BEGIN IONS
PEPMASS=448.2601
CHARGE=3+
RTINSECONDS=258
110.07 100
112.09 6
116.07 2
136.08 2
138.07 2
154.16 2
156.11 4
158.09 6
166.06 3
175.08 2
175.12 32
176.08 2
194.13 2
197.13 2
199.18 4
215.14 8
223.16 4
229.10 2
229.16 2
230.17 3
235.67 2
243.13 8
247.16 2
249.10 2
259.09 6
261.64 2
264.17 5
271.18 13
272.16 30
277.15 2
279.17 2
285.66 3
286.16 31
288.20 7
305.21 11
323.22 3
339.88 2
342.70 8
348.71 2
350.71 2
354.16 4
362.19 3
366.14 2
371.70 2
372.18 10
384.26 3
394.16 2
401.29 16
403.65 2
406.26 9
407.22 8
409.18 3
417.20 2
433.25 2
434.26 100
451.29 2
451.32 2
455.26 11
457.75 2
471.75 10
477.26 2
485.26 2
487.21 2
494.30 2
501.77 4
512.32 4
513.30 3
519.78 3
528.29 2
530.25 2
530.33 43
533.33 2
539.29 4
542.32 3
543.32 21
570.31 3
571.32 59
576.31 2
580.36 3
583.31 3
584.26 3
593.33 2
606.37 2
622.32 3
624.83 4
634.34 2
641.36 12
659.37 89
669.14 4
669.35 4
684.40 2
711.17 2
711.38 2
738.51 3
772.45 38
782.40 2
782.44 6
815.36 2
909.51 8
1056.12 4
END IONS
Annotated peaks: 110.07 [imm(H)], 434.26 [b1], 659.37 [y5], 571.32 [b2], 530.33 [y4], 772.45 [y6], 175.12 [y1], 286.16 [b2(2+)], 543.32 [a2], 401.29 [y3], 271.18 [y2-NH3], 641.36 [y5-H2O], 455.26 [y7(2+)], 305.21 [cleaved tag], 471.75 [b5(2+)], 372.18 [int(IEE)], 406.26 [a1], 342.70 [b3(2+)], 909.51 [y7], 407.22 [b4(2+)], 243.13 [int(IE)], 215.14 [int(IE-CO)], 288.20 [y2], 158.09 [y1-NH3], 259.09 [int(EE)], 112.09 [imm(R-NH3)], 512.32 [y4-H2O], 354.16 [int(IEE-H2O)], 513.30 [y4-NH3], 384.26 [y3-NH3], 528.29 [b6(2+)], 684.40 [b3], 277.15 [b2-H2O(2+)], 485.26 [int(IEEL)]
Matches: {"[TMTpro]-EHIEELLR": "near certain"}
Molecular formula: C53[13C]7H100N14[15N]2O18 | Calculated mass: 1341.7577 Da | Protein match: COP9 signalosome complex subunit 2 (COPS2, P61201) | Location: 345-352 | Residues the ladder does not order: none

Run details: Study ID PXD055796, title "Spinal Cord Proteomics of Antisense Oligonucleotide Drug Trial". The sample was prepared from Homo sapiens. Conditions of this sample: run type: fraction series; material: spinal cord tissue; extract: high-pH reversed-phase peptide fraction; fraction: 60. Proteins were digested with trypsin. Note that the data were acquired on Orbitrap Astral with HCD fragmentation.